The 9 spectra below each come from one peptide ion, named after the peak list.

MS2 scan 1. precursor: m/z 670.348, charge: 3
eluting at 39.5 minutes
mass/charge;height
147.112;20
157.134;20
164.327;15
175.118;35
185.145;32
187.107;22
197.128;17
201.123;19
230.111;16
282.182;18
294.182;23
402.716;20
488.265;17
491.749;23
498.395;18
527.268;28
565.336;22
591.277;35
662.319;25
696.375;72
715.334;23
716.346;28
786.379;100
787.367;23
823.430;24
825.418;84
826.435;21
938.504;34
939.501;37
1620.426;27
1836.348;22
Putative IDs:
1) SGNKGAEAALTAIEMASLFK - 0.90
Monoisotopic mass: 2008.0299 Da
Cleavages seen: 8 of 19
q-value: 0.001
From protein: 6,7-dimethyl-8-ribityllumazine synthase (GSMUA_319320.1, A0A804KWX9)
Neutral mass: 2008.022 Da
Explained peaks:
147.11: y1
294.18: y2
565.34: y5
696.38: y6
825.42: y7
938.50: y8
715.33: b8
786.38: b9
491.75: b11-H2O^2
527.27: b12-H2O^2
201.12: internal-SL
939.50: y8 M+1

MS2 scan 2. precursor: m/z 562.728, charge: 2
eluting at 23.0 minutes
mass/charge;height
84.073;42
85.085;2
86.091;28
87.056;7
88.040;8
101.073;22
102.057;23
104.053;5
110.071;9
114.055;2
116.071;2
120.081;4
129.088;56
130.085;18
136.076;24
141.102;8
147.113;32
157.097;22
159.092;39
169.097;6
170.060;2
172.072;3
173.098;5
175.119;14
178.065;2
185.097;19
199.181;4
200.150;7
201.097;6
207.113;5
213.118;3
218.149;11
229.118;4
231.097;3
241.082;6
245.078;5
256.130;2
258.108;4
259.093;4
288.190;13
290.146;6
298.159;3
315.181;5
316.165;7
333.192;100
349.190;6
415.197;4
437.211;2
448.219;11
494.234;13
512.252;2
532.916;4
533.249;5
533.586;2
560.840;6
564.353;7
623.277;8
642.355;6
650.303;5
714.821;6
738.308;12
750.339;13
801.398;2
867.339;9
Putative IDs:
1) GAEEDEGFDR - 0.90
Monoisotopic mass: 1123.4418 Da
Cleavages seen: 7 of 9
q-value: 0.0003
Neutral mass: 1123.441 Da
Explained peaks:
175.12: y1
290.15: y2
437.21: y3
494.23: y4
623.28: y5
738.31: y6
867.34: y7
258.11: b3
88.04: immonium D
120.08: immonium F

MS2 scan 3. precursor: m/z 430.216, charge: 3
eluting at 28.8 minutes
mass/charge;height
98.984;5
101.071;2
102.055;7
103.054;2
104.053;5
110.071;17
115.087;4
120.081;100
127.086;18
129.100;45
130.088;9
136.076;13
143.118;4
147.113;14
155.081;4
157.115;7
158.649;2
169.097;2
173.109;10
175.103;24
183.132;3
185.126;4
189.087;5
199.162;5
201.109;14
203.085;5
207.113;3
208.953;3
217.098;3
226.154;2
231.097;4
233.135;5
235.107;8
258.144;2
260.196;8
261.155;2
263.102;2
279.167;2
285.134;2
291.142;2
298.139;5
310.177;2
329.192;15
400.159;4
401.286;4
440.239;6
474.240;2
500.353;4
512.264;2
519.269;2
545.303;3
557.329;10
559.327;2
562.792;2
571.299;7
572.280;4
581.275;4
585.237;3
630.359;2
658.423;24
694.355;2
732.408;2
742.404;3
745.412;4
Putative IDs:
1) FDFHGQPAELK - 0.99
Monoisotopic mass: 1287.6248 Da
Cleavages seen: 6 of 10
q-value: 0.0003
Neutral mass: 1287.626 Da
Explained peaks:
147.11: y1
260.20: y2
557.33: y5
279.17: y5^2
742.40: y7
440.24: y8^2
263.10: b2
129.10: y1-H2O
130.09: y1-NH3
235.11: a2
298.14: internal-PAE
400.16: internal-DFH
101.07: immonium Q
102.06: immonium E
110.07: immonium H
120.08: immonium F

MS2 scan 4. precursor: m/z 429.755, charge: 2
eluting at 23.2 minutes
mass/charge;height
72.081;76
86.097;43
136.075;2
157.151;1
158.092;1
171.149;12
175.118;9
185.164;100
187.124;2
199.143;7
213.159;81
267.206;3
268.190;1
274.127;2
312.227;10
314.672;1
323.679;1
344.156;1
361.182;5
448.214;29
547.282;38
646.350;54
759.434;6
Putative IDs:
1) VLVVSGER - 0.99
Monoisotopic mass: 857.4971 Da
Cleavages seen: 6 of 7
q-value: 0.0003
Neutral mass: 857.495 Da
Explained peaks:
175.12: y1
361.18: y3
448.21: y4
547.28: y5
646.35: y6
323.68: y6^2
759.43: y7
213.16: b2
312.23: b3
158.09: y1-NH3
344.16: y3-NH3
314.67: y6-H2O^2
185.16: a2
171.15: internal-VV-CO
199.14: internal-VV
72.08: immonium V
86.10: immonium L/I

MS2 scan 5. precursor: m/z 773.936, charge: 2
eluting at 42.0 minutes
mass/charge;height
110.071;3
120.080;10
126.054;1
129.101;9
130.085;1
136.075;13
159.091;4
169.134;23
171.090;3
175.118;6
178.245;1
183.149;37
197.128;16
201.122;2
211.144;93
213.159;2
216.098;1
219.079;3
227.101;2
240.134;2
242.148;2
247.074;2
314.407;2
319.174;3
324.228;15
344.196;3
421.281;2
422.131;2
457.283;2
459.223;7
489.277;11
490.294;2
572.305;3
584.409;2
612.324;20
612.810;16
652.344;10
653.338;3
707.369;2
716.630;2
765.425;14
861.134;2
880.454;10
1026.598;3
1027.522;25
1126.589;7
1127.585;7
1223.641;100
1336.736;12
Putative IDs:
1) IPIPVFDLYGIGSR - 0.99
Monoisotopic mass: 1545.8555 Da
Cleavages seen: 10 of 13
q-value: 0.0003
From protein: (wild Malaysian banana) hypothetical protein (GSMUA_216910.1, A0A804IBV4)
Neutral mass: 1545.857 Da
Explained peaks:
175.12: y1
319.17: y3
489.28: y5
652.34: y6
765.43: y7
880.45: y8
1027.52: y9
1126.59: y10
1223.64: y11
612.32: y11^2
1336.74: y12
211.14: b2
324.23: b3
421.28: b4
183.15: a2
169.13: internal-PV-CO
197.13: internal-PV
344.20: internal-PVF
457.28: internal-IPVF
459.22: internal-PVFD
572.31: internal-PVFDL
120.08: immonium F
136.08: immonium Y
1127.59: y10 M+1

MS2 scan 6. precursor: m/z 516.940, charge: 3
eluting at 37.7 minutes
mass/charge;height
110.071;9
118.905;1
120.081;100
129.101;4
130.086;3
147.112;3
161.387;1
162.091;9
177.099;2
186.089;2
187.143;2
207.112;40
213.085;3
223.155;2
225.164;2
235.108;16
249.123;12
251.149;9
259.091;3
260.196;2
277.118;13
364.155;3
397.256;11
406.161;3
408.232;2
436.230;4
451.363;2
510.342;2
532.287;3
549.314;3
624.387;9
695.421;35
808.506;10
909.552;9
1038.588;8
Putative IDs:
1) FSFEETIANLHLK - 0.99
Monoisotopic mass: 1547.7984 Da
Cleavages seen: 10 of 12
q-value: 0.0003
Neutral mass: 1547.798 Da
Explained peaks:
147.11: y1
260.20: y2
397.26: y3
510.34: y4
624.39: y5
695.42: y6
808.51: y7
909.55: y8
1038.59: y9
235.11: b2
129.10: y1-H2O
130.09: y1-NH3
207.11: a2
186.09: internal-AN
223.16: internal-LH-CO
249.12: internal-FE-CO
251.15: internal-LH
259.09: internal-EE
277.12: internal-FE
406.16: internal-FEE
436.23: internal-ANLH
110.07: immonium H
120.08: immonium F

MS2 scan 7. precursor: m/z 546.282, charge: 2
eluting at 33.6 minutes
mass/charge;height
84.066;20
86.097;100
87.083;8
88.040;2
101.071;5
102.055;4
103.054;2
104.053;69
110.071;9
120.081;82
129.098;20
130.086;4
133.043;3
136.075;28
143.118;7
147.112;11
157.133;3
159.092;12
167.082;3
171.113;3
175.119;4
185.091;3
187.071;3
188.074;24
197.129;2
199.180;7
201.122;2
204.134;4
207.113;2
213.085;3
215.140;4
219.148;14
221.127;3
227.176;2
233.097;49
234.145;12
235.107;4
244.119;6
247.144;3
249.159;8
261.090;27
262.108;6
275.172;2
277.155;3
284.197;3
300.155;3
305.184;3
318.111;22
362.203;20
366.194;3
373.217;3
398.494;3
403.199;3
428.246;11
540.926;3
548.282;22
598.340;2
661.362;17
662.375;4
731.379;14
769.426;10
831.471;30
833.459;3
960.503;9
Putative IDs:
1) MEGLLWGASK - 0.99
Monoisotopic mass: 1090.5481 Da
Cleavages seen: 8 of 9
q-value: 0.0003
Neutral mass: 1090.549 Da
Explained peaks:
147.11: y1
234.15: y2
305.18: y3
362.20: y4
548.28: y5
661.36: y6
831.47: y8
261.09: b2
318.11: b3
130.09: y1-NH3
233.10: a2
143.12: internal-GL-CO
171.11: internal-GL
187.07: internal-EG
199.18: internal-LL-CO
227.18: internal-LL
284.20: internal-GLL
300.16: internal-EGL
86.10: immonium L/I
102.06: immonium E
104.05: immonium M
159.09: immonium W

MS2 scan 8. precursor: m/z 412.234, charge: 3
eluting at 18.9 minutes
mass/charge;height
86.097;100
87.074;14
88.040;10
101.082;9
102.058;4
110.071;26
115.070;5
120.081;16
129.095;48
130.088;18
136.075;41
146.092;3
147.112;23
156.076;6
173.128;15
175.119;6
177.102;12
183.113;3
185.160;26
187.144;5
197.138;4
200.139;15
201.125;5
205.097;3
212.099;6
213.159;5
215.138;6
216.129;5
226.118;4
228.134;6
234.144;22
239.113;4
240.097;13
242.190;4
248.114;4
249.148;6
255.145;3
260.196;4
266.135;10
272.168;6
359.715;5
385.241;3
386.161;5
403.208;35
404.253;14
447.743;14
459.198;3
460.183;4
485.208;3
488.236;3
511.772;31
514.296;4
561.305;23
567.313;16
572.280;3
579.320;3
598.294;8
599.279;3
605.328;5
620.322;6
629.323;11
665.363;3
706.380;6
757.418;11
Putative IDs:
1) IVGAHKDELPR - 0.99
Monoisotopic mass: 1233.6830 Da
Cleavages seen: 8 of 10
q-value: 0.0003
From protein: Phloem sap 13 kDa protein 1 (GSMUA_134980.1, A0A804IV47)
Neutral mass: 1233.680 Da
Explained peaks:
175.12: y1
272.17: y2
514.30: y4
629.32: y5
757.42: y6
447.74: y7^2
511.77: y9^2
561.31: y10^2
213.16: b2
255.15: y2-NH3
228.13: internal-VGA
86.10: immonium L/I
88.04: immonium D
110.07: immonium H

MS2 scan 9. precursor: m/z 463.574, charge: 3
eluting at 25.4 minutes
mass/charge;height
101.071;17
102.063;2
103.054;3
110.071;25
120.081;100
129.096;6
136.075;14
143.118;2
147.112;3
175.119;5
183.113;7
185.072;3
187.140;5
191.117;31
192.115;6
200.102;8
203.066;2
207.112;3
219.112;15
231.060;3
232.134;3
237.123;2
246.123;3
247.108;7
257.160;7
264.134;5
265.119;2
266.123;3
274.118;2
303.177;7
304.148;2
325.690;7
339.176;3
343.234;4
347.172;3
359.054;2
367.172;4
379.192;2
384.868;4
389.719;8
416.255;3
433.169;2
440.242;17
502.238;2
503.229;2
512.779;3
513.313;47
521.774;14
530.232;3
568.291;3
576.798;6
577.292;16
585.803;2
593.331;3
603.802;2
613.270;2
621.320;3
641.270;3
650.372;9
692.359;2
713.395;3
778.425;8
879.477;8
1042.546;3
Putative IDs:
1) FAQYTGAHPIAGR - 0.99
Monoisotopic mass: 1387.6997 Da
Cleavages seen: 9 of 12
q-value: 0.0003
Neutral mass: 1387.700 Da
Explained peaks:
175.12: y1
303.18: y3
513.31: y5
257.16: y5^2
650.37: y6
325.69: y6^2
778.43: y8
389.72: y8^2
879.48: y9
440.24: y9^2
1042.55: y10
521.77: y10^2
585.80: y11^2
621.32: y12^2
219.11: b2
347.17: b3
576.80: y11-H2O^2
577.29: y11-NH3^2
191.12: a2
200.10: internal-AQ
237.12: internal-YT-CO
247.11: internal-YT-H2O
265.12: internal-YT
266.12: internal-GAH
367.17: internal-TGAH
101.07: immonium Q
110.07: immonium H
120.08: immonium F
136.08: immonium Y

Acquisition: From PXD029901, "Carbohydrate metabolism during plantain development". The sample was prepared from Musa AAB Group. Lyophilized fruit pulp; phenol extraction with ammonium acetate precipitation; 20 µg protein trypsin digested, C18 spin column cleanup; Ultimate 3000 UPLC with Q Exactive Orbitrap; label-free quantification in Progenesis with Mascot search. Sample conditions: material: fruit pulp; extract: phenol extraction, ammonium acetate precipitation, tryptic digest. Protease: trypsin. The instrument used was Q Exactive.